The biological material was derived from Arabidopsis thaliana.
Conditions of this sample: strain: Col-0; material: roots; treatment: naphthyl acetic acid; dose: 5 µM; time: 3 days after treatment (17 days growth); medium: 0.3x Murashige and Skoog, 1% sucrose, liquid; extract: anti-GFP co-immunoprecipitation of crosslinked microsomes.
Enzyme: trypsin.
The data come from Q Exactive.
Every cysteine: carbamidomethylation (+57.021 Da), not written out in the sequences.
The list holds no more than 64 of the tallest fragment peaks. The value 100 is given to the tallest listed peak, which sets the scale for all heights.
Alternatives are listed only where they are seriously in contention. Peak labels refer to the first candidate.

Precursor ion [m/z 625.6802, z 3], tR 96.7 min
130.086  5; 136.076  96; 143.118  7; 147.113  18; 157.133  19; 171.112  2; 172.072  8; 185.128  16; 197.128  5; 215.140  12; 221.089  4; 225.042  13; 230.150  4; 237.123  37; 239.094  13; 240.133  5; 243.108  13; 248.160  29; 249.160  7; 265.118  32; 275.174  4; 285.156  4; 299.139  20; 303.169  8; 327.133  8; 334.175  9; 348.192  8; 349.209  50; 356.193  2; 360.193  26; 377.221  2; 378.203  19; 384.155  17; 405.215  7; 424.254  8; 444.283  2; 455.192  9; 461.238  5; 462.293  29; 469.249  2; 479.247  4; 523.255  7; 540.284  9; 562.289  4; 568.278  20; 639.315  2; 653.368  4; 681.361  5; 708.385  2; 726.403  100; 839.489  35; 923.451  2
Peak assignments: 130.086 = y_1-NH3, 136.076 = imm Y, 143.118 = int GI-CO, 147.113 = y_1, 157.133 = a_2, 171.112 = int GI, 172.072 = int GN, 185.128 = b_2, 197.128 = int IT-H2O, 215.140 = int IT, 230.150 = y_2-H2O, 237.123 = int TY-CO, 243.108 = int AGN, 248.160 = y_2, 265.118 = int TY, 285.156 = int GNL, 299.139 = int YY-CO, 327.133 = int YY, 334.175 = int YGI, 348.192 = b_3, 349.209 = y_3, 356.193 = int IAGN, 360.193 = int ITY-H2O, 378.203 = int ITY, 384.155 = int YYG, 405.215 = int YGIA, 444.283 = y_4-H2O, 455.192 = int AYYG, 462.293 = y_4, 479.247 = int TYLT, 540.284 = a_5, 568.278 = b_5, 653.368 = a_6, 681.361 = b_6, 726.403 = y_6, 839.489 = y_7
Sequences that fit: {"LAYYGIAGNLITYLTTK": "high, 99%"}
Elemental formula: C89H139N19O25 | Explained intensity: 89% | Protein match: Protein NRT1/ PTR FAMILY 8.3 (NPF8.3, P46032) | Taxon: Arabidopsis thaliana